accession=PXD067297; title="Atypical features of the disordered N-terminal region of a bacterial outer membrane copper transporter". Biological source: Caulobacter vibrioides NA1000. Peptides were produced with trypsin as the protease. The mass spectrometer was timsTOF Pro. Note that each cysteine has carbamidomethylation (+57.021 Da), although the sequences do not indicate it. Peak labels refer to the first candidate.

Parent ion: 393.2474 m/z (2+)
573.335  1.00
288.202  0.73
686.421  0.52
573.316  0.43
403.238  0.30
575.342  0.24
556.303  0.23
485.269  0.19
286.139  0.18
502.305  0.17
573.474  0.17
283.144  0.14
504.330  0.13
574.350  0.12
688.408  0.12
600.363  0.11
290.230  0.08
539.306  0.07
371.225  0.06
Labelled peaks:
286.139	int AVD
288.202	y2
403.238	y3
485.269	y4-NH3
502.305	y4
556.303	y5-NH3
573.335	y5
686.421	y6
Putative IDs:
* VLAVDIR, probability 99%
Error: -0.6 ppm | Cleavages seen: 5 of 6 | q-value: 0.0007 | From protein: 2-hydroxy-6-oxo-6-phenylhexa-2,4-dienoate hydrolase (CCNA_03749, A0A0H3CDX7) | Measured neutral mass: 784.480 Da